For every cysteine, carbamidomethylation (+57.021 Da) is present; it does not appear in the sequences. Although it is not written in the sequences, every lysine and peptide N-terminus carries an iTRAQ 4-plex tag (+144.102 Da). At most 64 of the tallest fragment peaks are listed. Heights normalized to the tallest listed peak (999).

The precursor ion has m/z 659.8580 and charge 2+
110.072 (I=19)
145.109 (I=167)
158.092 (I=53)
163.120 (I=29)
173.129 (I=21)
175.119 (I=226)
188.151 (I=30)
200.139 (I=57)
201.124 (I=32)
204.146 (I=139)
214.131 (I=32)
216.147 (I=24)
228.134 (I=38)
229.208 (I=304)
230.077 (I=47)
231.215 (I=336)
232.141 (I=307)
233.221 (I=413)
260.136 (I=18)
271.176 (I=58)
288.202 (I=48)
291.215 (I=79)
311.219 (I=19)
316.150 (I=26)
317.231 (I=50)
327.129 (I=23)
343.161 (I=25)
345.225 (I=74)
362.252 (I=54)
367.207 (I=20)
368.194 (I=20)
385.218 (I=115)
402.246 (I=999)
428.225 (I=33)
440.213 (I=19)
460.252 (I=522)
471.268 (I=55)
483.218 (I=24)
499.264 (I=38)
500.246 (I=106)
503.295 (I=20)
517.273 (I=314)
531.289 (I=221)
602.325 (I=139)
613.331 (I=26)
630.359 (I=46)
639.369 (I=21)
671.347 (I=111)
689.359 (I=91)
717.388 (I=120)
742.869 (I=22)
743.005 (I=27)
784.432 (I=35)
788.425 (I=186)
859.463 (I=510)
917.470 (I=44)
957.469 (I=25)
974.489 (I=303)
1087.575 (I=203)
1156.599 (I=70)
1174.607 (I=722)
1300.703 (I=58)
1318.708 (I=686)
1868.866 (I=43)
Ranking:
1) SIDAASLN(deam)NLR | almost certain
Mods: deamidation on N8 | Theoretical neutral mass: 1317.7010 Da | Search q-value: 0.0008 | Residues whose order the peaks leave open: none
Fragment annotation: 402.246 -> y3, 1318.708 -> precursor, 460.252 -> b3, 859.463 -> y8, 517.273 -> y4, 232.141 -> b1, 974.489 -> y9, 175.119 -> y1, 531.289 -> b4, 1087.575 -> y10, 788.425 -> y7, 145.109 -> whole tag, 204.146 -> a1, 602.325 -> b5, 717.388 -> y6, 385.218 -> y3-NH3, 671.347 -> b6-H2O, 500.246 -> y4-NH3, 689.359 -> b6, 345.225 -> b2, 271.176 -> y2-NH3, 200.139 -> int. NL-CO, 158.092 -> y1-NH3, 317.231 -> a2, 288.202 -> y2, 230.077 -> int. N(deam)N, 630.359 -> y5, 917.470 -> b8, 228.134 -> int. NL, 499.264 -> y4-H2O, 784.432 -> b7-H2O, 201.124 -> int. SL, 316.150 -> int. SLN(deam), 613.331 -> y5-NH3, 957.469 -> y9-NH3, 343.161 -> int. LN(deam)N, 173.129 -> int. SL-CO, 503.295 -> a4

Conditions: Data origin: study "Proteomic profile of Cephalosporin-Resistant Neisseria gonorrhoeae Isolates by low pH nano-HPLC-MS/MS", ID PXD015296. This one is from Neisseria gonorrhoeae. Sample details: material: cells; medium: GC agar; time: 20 h growth; extract: whole-cell lysate, tryptic peptides; itraq channels: reference strain ATCC 49226 (114) and three cephalosporin-resistant clinical isolates (115, 116, 117). The peptides result from digestion with trypsin. Instrument for these spectra: Q Exactive.